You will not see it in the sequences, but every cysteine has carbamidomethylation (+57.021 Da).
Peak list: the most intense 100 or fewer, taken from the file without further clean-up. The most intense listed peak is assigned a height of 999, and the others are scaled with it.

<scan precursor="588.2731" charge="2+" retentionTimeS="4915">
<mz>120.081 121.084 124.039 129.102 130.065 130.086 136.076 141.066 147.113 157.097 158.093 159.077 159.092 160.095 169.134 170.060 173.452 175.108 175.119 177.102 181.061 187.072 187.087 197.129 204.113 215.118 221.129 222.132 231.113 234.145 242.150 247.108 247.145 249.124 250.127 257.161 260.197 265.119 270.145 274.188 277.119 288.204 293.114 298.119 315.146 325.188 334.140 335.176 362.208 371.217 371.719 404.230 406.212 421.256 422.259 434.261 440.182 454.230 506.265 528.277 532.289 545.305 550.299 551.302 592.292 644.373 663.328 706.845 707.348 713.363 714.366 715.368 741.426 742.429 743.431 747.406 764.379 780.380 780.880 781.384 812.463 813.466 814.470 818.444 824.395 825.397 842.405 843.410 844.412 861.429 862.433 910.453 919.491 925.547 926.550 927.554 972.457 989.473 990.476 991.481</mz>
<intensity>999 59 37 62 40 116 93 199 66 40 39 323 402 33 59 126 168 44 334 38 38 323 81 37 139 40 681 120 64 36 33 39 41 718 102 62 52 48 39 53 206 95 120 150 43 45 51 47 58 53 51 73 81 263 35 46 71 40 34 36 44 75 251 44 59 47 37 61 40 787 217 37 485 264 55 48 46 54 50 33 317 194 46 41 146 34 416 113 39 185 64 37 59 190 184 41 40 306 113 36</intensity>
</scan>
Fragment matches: 175.119: y(1) +R | 274.188: y(2) +V | 421.256: y(3) +F | 550.299: y(4) +E | 713.363: y(5) +Y | 842.405: y(6) +E | 989.473: y(7) +F | 187.072: b(2) +GE | 334.140: b(3) +F | 158.093: y(1)-17 | 257.161: y(2)-17 | 404.230: y(3)-17 | 532.289: y(4)-18 | 824.395: y(6)-18 | 159.077: a(2) | 440.182: int(FEY) | 120.081: F immonium | 136.076: Y immonium | 121.084: F immonium iso1 | 422.259: y(3) iso1 | 551.302: y(4) iso1 | 714.366: y(5) iso1 | 715.368: y(5) iso2 | 825.397: y(6)-18 iso1 | 843.410: y(6) iso1 | 844.412: y(6) iso2 | 990.476: y(7) iso1 | 991.481: y(7) iso2
Assignment: GEFEYEFVR
P(correct): 0.99
Alternatives: n/a
Molecular formula: C55H74N12O17
Mass error: +1.8 ppm
Observed mass: 1174.532 Da
Further peaks fit a co-eluting peptide: TFIAPVQELR (2+), giving 249.124: b(2) | 288.204: y(2) | 362.208: b(3) | 545.305: y(4) | 644.373: y(5) | 741.426: y(6) | 812.463: y(7) | 925.547: y(8)

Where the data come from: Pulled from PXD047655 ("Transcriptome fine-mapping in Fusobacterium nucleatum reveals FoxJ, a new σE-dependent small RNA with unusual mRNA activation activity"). Derived from Fusobacterium nucleatum subsp. nucleatum ATCC 23726. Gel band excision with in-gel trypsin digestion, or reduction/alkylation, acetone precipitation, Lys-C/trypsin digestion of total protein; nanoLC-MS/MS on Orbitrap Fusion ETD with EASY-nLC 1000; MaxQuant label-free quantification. Recorded for this sample: strain: ATCC 23726; material: cells; genome: NZ_CP028109.1. Digestion protease: trypsin. Peptides were fragmented with HCD and the spectra were recorded on Orbitrap Fusion.